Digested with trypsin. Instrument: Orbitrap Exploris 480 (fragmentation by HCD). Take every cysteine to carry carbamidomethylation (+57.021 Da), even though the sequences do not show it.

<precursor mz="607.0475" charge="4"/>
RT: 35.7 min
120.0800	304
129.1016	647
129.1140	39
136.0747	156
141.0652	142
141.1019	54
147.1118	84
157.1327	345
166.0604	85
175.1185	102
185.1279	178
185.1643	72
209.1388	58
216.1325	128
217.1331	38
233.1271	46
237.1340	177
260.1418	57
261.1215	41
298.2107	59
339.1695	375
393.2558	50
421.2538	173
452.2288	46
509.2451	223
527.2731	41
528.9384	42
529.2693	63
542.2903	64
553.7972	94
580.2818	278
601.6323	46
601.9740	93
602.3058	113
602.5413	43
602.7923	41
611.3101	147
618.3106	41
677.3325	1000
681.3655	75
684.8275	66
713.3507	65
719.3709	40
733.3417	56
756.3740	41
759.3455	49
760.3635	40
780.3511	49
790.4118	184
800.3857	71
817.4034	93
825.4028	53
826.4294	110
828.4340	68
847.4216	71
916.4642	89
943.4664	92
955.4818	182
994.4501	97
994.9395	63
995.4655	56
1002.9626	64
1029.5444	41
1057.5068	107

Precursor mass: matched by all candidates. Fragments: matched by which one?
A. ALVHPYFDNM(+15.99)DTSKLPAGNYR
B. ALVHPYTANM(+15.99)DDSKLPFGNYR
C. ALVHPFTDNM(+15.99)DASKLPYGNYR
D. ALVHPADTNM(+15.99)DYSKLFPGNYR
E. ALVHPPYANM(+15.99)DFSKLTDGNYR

A, i.e. ALVHPYFDNM(+15.99)DTSKLPAGNYR.

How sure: very strong
Identified fragments: 175.1185 [y1], 452.2288 [y3], 509.2451 [y4], 580.2818 [y5], 677.3325 [y6], 339.1695 [y6^2], 790.4118 [y7], 553.7972 [y10^2], 611.3101 [y11^2], 684.8275 [y12^2], 1002.9626 [y17^2], 185.1279 [b2], 421.2538 [b4], 681.3655 [b6], 828.4340 [b7], 943.4664 [b8], 1057.5068 [b9], 602.3058 [y11-H2O^2], 733.3417 [y13-NH3^2], 994.4501 [y17-NH3^2], 157.1327 [a2], 602.5413 [p-H2O^4], 602.7923 [p-NH3^4], 209.1388 [internal VH-CO], 216.1325 [internal SK], 233.1271 [internal PY-CO], 237.1340 [internal VH], 261.1215 [internal PY], 120.0800 [imm F], 129.1140 [imm R], 136.0747 [imm Y], 217.1331 [internal SK M+1]